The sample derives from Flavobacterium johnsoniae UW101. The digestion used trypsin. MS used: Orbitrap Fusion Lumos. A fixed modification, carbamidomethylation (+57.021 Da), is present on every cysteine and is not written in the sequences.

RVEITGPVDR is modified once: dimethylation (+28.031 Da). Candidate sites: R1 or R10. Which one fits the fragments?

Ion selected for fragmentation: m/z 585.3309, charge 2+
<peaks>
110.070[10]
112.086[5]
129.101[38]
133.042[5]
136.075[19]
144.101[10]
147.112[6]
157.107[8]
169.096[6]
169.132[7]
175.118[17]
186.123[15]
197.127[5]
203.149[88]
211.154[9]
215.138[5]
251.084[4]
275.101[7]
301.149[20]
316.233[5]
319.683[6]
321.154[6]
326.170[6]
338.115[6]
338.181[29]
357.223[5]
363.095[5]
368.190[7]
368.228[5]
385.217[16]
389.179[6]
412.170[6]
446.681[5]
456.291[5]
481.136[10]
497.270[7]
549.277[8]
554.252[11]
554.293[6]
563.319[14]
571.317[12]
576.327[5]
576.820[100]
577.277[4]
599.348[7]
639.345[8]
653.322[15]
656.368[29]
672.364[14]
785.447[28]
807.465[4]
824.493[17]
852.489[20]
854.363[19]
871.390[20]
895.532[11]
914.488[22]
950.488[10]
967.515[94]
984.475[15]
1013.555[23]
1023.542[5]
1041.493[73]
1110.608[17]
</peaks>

R10, not R1, is consistent with y1 at 203.149, b6 at 656.368 and y7 at 785.447. It sits on R10: RVEITGPVDR(me2).

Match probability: 0.90
Marked peaks:
  112.09 imm R-NH3
  169.13 int. PV-CO
  186.12 y1-NH3
  197.13 int. PV
  203.15 y1
  215.14 int. IT
  301.15 y2-NH3
  319.68 b6-H2O^2+
  357.22 a3
  368.19 b3-NH3
  385.22 b3
  497.27 y4-NH3
  554.29 y5-NH3
  571.32 y5
  576.33 parent-H2O^2+
  576.82 parent-NH3^2+
  599.35 b5
  639.35 b6-NH3
  656.37 b6
  672.36 y6
  785.45 y7
  824.49 a8
  852.49 b8
  914.49 y8
  950.49 b9-NH3
  967.52 b9
  1013.56 y9